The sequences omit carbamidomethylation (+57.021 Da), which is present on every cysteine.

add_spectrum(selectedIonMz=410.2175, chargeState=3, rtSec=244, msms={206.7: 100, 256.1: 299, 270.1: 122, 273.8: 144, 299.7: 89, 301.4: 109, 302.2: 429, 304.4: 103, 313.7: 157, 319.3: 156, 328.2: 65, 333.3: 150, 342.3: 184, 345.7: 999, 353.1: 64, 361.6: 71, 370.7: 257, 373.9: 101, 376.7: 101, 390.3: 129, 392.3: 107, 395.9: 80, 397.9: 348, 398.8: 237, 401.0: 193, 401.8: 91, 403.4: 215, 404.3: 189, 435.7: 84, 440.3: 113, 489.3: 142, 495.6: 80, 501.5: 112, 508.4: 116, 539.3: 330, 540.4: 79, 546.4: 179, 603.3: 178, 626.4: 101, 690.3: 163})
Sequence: VRSPVSGGGQER, firm, 99%
Modifications: none | Formula: C49H85N19O18 | Theoretical neutral mass: 1227.6320 Da | Intensity explained: 53% | Backbone bonds with an ion: 6 of 11 | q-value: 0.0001 | From protein: cysteine desulfurase (Tb11.55.0013, Q386Y7) | Position in protein: 260-271 | Order not shown by the fragments: V1-R2, S3-P4, G9-R12
Fragment ions:
489.3	y4
546.4	y5
603.3	y6
302.2	y6++
690.3	y7
345.7	y7++
256.1	b2
440.3	b4
539.3	b5
626.4	b6
313.7	b6++
342.3	b7++
370.7	b8++
361.6	b8-H2O++
540.4	b5 iso1

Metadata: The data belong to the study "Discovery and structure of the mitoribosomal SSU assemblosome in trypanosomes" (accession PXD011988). Sample source (organism): Trypanosoma brucei brucei TREU927. Sample details: strain: TREU927; material: affinity-purified mitoribosomal small subunit assembly intermediate. Protease used: trypsin. The mass spectrometer was LTQ Orbitrap Elite. The fragment scans are low resolution (about ±0.5 m/z).